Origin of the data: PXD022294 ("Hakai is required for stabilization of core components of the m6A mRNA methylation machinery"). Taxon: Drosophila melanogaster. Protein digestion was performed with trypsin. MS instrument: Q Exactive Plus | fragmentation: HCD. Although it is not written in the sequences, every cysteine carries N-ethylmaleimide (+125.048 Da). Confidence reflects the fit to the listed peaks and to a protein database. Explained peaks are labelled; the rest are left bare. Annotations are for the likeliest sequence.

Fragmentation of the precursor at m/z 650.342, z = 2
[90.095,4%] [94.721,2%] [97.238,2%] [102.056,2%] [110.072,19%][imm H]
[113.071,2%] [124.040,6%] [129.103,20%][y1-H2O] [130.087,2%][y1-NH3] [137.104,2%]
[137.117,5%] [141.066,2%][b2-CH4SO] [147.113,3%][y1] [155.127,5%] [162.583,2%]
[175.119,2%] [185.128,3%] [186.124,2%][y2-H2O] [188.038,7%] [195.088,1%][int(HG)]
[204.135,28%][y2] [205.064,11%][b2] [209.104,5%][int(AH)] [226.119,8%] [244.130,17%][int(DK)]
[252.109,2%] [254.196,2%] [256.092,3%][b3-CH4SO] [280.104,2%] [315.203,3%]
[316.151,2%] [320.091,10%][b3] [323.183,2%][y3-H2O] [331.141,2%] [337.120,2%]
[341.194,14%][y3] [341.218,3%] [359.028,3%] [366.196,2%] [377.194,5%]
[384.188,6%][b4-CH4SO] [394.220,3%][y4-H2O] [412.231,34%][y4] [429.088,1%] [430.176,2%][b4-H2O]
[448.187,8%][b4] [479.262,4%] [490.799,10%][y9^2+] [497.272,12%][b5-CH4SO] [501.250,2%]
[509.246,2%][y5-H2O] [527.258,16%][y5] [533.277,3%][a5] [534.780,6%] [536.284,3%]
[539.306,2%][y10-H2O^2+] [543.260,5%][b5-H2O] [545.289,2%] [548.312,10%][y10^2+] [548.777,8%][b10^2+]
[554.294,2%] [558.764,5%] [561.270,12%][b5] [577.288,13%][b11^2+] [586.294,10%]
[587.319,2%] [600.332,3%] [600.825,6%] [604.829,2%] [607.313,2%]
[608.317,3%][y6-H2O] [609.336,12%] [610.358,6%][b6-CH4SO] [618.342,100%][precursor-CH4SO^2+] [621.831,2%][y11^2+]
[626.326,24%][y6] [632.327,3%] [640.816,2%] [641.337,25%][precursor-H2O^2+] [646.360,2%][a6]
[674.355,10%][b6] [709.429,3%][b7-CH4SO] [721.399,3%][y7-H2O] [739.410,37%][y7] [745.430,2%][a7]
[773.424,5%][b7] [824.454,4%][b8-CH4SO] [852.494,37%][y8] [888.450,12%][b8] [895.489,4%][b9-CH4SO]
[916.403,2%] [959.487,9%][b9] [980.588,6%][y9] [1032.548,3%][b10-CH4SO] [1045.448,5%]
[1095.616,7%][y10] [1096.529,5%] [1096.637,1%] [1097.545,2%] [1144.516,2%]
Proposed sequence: GM(+15.99)DKLIVDAHGK
Posterior probability: 99%
Lower-ranked matches: n/a
Mods: oxidation on M2; Molecular formula: C55H94N16O18S; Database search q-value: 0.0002; Precursor neutral mass: 1298.669 Da; Residues whose order the peaks leave open: none